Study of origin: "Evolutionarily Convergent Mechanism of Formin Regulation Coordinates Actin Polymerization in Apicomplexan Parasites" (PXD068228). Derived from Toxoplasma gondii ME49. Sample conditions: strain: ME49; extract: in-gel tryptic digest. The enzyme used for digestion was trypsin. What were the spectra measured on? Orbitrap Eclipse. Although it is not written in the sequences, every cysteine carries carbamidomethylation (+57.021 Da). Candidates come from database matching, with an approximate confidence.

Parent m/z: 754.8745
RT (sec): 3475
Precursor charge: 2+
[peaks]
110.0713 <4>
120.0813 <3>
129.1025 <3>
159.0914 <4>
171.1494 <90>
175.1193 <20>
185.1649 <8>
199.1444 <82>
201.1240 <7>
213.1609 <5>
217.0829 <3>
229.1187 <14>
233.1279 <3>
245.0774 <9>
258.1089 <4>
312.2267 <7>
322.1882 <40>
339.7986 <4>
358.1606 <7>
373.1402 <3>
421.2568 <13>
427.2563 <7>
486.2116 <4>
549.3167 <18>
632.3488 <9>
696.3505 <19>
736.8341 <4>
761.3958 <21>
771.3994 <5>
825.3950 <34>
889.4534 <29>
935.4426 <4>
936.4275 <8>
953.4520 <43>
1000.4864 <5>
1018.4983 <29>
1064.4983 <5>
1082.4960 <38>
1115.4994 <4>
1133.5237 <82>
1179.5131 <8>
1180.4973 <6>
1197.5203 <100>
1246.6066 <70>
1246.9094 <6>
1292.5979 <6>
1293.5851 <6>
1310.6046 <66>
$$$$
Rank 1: VVIDEQEM(ox)QVFR, probability 99%
Calculated mass: 1507.7341 Da
Precursor error: +0.2 ppm
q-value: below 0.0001
Assigned peaks:
120.0813 Imm-F
171.1494 a2
175.1193 y1
185.1649 internal VI-CO
199.1444 b2
201.1240 internal ID-CO
213.1609 internal VI
217.0829 internal DE-CO
229.1187 internal ID
245.0774 internal DE
258.1089 internal EQ
312.2267 b3
322.1882 y2
358.1606 internal IDE
421.2568 y3
427.2563 b4
549.3167 y4
632.3488 y5-CH4SO
696.3505 y5
761.3958 y6-CH4SO
825.3950 y6
889.4534 y7-CH4SO
935.4426 y7-H2O
936.4275 y7-NH3
953.4520 y7
1018.4983 y8-CH4SO
1082.4960 y8
1133.5237 y9-CH4SO
1179.5131 y9-H2O
1180.4973 y9-NH3
1197.5203 y9
1246.6066 y10-CH4SO
1292.5979 y10-H2O
1293.5851 y10-NH3
1310.6046 y10